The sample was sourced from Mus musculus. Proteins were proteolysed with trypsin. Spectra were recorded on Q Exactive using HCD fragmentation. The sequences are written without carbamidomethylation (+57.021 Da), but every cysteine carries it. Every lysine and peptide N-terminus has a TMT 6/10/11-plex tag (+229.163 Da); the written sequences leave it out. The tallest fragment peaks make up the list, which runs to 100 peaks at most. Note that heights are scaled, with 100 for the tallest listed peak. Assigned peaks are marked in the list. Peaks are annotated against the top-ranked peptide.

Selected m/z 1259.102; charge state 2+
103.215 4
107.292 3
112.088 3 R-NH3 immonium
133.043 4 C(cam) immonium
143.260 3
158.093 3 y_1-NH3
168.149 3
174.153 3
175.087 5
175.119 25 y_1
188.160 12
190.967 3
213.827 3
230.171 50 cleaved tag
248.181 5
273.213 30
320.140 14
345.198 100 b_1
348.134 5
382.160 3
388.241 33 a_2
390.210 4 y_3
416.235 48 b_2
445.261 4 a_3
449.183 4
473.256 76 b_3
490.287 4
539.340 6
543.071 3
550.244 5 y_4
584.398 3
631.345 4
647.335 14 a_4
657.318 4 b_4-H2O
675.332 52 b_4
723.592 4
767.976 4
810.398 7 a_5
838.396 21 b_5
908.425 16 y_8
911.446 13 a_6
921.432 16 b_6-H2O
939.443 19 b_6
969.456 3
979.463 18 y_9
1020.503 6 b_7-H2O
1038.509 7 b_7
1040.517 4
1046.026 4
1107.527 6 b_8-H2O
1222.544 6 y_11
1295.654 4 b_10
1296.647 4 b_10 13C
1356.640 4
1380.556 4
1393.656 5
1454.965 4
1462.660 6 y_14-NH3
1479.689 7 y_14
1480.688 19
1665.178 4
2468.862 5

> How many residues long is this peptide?
It contains 21 residues.

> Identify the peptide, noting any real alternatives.
- DAGW[+15.9949]YTVSAVNEAGVTTCNTR (0.90)

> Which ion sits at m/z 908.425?
The ion y_8 gives the peak at m/z 908.425; it corresponds to the last 8 residues (GVTTCNTR), charge 1+.